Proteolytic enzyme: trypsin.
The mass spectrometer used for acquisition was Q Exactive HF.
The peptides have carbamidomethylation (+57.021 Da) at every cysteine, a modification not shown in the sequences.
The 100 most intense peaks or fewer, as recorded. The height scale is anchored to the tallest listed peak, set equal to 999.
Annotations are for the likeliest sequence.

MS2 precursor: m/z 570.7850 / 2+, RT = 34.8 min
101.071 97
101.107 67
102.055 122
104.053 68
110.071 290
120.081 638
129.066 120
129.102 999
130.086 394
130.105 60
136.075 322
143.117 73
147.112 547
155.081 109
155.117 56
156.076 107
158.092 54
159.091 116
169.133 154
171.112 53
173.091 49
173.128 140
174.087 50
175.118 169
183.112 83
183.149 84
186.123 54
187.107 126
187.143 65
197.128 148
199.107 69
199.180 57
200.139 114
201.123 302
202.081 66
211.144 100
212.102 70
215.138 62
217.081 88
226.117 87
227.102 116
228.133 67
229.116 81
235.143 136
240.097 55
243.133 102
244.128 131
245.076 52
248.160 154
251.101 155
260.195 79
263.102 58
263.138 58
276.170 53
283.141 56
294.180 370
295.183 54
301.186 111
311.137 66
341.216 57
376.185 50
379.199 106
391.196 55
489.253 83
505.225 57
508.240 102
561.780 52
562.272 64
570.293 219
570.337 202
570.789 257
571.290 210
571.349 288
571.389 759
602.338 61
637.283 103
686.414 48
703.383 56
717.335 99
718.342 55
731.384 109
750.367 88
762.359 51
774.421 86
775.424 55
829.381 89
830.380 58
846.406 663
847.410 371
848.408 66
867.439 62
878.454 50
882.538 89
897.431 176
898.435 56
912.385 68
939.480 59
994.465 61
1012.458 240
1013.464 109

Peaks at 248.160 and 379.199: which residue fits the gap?
Observed difference: 131.039. Matching residue: methionine (M). Residue mass: 131.040.

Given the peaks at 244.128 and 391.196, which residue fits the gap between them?
The interval measures 147.068 and matches phenylalanine (F), residue mass 147.068.

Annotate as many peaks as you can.
101.107 a_1 | 102.055 Imm-E | 104.053 Imm-M | 120.081 Imm-F | 129.102 y_1-H2O | 130.086 y_1-NH3 | 130.105 y_1-H2O iso1 | 147.112 y_1 | 226.117 b_2-H2O | 227.102 b_2-NH3 | 244.128 b_2 | 248.160 y_2 | 376.185 DFL internal | 379.199 y_3 | 391.196 b_3 | 505.225 DFLE internal | 508.240 y_4 | 561.780 parent-H2O++ | 562.272 parent-NH3++ | 637.283 y_5 | 750.367 y_6 | 762.359 b_6 | 897.431 y_7 | 898.435 y_7 iso1 | 1012.458 y_8 | 1013.464 y_8 iso1

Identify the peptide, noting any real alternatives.
KDFLEEMTK
Confidence: 99%

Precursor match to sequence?
Computed m/z 570.7839, giving +1.9 ppm error.

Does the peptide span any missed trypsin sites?
1: after K1.

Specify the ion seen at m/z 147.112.
The annotation at m/z 147.112 is y_1, which stands for the last residue (K), charge 1+.